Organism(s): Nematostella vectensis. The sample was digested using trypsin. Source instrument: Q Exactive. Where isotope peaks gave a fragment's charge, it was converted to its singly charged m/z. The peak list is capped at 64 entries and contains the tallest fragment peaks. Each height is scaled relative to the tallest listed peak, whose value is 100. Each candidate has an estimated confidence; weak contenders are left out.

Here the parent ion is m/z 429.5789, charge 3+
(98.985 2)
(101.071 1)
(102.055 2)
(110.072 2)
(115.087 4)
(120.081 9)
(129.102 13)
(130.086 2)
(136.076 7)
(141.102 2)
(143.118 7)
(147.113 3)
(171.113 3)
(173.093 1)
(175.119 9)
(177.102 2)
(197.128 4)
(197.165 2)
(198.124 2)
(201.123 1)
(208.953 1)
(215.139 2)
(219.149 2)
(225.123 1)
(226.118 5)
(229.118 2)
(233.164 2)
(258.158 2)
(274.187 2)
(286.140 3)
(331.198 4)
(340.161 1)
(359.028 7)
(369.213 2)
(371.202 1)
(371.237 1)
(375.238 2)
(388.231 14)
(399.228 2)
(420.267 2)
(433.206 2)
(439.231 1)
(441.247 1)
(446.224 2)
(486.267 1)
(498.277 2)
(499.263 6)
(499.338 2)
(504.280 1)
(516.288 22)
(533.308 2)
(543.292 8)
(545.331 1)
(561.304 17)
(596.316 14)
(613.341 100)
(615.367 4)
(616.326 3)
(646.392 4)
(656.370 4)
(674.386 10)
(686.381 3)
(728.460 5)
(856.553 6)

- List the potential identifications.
  KFVEGLPQNVR (very high)

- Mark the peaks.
  y5+ (613.341), y4+ (516.288), b5+ (561.304), y5-NH3+ (596.316), y3+ (388.231), b6+ (674.386), y1+ (175.119), imm(F) (120.081), b5-H2O+ (543.292), internal GL-CO (143.118), y4-NH3+ (499.263), internal PQ (226.118), a6+ (646.392), b6-H2O+ (656.370), internal VEG (286.140), internal GL (171.113), b3+ (375.238), a5+ (533.308), y2+ (274.187), imm(E) (102.055), y4-H2O+ (498.277), b2-H2O+ (258.158), internal PQ-CO (198.124), internal VE (229.118), internal FVEG (433.206), internal PQN (340.161), internal PQNV (439.231), y3-NH3+ (371.202), internal VE-CO (201.123), b8-H2O++ (441.247), b4+ (504.280), imm(Q) (101.071), b4-H2O+ (486.267)